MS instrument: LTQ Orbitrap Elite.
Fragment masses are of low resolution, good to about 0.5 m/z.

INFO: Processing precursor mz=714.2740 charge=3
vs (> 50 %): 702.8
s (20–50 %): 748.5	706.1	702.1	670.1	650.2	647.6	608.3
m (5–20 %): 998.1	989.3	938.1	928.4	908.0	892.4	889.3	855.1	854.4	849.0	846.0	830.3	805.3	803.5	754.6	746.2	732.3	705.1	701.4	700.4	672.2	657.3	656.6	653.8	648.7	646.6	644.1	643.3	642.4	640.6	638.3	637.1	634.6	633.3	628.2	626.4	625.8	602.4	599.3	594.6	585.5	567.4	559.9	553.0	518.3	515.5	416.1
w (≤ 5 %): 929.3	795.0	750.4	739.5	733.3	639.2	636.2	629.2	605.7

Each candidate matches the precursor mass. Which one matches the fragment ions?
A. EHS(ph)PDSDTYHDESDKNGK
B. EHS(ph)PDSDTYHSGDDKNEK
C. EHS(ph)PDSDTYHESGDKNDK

The answer is B, EHS(ph)PDSDTYHSGDDKNEK.

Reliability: firm, 98%
Ions assigned: 518.3: y(4), 628.2: b(5)-H2O, 629.2: b(5)-H2O isotope, 633.3: y(5), 647.6: y(11)^2, 705.1: y(12)^2, 706.1: b(13)-H3PO4^2, 748.5: y(13)^2 or y(6), 803.5: b(14)-H2O^2, 805.3: y(7), 830.3: b(7)-H2O, 854.4: y(15)^2, 892.4: y(8), 938.1: y(16)^2